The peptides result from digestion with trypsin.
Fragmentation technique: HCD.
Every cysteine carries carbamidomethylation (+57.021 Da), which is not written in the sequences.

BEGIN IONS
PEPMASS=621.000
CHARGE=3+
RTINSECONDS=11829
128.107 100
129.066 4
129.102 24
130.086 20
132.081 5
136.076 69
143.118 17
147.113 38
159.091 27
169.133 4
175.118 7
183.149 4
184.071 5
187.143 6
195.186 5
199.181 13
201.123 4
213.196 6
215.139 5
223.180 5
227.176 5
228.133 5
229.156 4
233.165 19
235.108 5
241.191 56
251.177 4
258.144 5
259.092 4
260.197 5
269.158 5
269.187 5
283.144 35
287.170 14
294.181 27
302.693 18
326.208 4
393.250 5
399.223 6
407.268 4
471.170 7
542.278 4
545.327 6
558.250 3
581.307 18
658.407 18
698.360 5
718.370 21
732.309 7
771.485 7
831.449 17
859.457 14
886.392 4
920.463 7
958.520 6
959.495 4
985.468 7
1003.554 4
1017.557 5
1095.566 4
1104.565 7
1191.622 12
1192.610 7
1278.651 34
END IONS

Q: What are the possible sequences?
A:
#1 (ac)-ILGSGISSSSVLHGMVFK, confident, 99%

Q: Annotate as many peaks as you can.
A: 128.107 = a1, 129.102 = y1-18, 130.086 = y1-17, 147.113 = y1, 201.123 = internal IS, 241.191 = a2, 251.177 = b2-18, 258.144 = internal LGS, 269.187 = b2, 294.181 = y2, 326.208 = b3, 393.250 = y3, 581.307 = y5, 718.370 = y6, 831.449 = y7, 1017.557 = y9, 1191.622 = y11, 1278.651 = y12